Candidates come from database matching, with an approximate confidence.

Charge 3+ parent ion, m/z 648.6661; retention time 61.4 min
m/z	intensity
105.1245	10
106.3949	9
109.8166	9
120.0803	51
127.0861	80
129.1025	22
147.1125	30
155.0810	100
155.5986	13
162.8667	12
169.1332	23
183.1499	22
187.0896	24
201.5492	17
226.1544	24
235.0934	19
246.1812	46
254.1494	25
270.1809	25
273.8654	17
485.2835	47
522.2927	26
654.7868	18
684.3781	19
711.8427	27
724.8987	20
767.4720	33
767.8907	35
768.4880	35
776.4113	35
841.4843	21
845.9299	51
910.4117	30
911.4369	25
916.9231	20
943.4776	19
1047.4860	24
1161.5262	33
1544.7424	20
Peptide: GPVGVILFNHSDADFEVK (99%)
Mods: none
Elemental formula: C89H134N22O27
Calculated monoisotopic mass: 1942.9789 Da
Explained intensity: 58%
Bonds covered: 10 of 17
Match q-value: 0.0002
Measured neutral mass: 1942.976 Da
Labelled peaks: y_1 at 147.11 | y_2 at 246.18 | y_4 at 522.29 | y_8 at 910.41 | y_9 at 1047.49 | y_10 at 1161.53 | y_11++ at 654.79 | y_13++ at 767.89 | y_15++ at 845.93 | b_2 at 155.08 | b_3 at 254.15 | b_14++ at 711.84 | y_1-H2O at 129.10 | a_2 at 127.09 | a_3 at 226.15 | GVI internal at 270.18 | immonium F at 120.08

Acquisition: Organism: Arabidopsis thaliana. Proteins were proteolysed with trypsin. Instrument: Orbitrap Eclipse, HCD.